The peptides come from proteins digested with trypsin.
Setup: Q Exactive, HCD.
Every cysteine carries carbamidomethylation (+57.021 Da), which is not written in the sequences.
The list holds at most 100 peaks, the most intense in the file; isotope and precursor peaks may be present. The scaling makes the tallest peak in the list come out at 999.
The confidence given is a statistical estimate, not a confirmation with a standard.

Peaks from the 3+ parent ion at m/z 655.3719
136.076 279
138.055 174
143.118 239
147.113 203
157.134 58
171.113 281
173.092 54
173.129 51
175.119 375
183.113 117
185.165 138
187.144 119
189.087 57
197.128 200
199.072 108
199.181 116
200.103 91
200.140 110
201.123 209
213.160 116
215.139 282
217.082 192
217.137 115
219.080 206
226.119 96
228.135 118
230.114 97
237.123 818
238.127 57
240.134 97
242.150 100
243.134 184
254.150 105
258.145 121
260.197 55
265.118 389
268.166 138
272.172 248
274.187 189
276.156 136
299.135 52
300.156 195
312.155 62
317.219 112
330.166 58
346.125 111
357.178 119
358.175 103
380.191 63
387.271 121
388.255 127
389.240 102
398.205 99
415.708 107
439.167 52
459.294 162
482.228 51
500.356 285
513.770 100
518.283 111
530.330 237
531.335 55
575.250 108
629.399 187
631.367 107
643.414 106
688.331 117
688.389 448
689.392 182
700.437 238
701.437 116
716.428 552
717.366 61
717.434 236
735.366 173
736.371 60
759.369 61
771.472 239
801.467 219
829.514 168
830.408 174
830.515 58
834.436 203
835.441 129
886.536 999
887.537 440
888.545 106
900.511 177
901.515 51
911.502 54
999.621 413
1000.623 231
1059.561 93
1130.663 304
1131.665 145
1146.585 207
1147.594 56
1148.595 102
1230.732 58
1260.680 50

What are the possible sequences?
TYITGAQVMLGLSELLVR
ID confidence: 90%

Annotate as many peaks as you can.
886.536 y8 | 237.123 a2 | 716.428 y6 | 887.537 y8 M+1 | 999.621 y9 | 265.118 b2 | 175.119 y1 | 1130.663 y10 | 500.356 y4 | 136.076 imm Y | 717.434 y6 M+1 | 1000.623 y9 M+1 | 834.436 b8 | 274.187 y2 | 629.399 y5 | 735.366 b7 | 829.514 y7 | 1131.665 y10 M+1 | 835.441 b8 M+1 | 387.271 y3 | 888.545 y8 M+2 | 358.175 int(TGAQ) | 230.114 int(TGA) | 312.155 int(LSE-H2O) | 736.371 b7 M+1 | 330.166 int(LSE) | 830.515 y7 M+1 | 238.127 a2 M+1
Likely also present: ISGYMLESALEAGLAAAGLK (3+), giving 147.113 y1 | 201.123 b2 | 258.145 b3 | 260.197 y2 | 317.219 y3 | 388.255 y4 | 459.294 y5 | 530.330 y6 | 643.414 y7 | 700.437 y8 | 771.472 y9 | 900.511 y10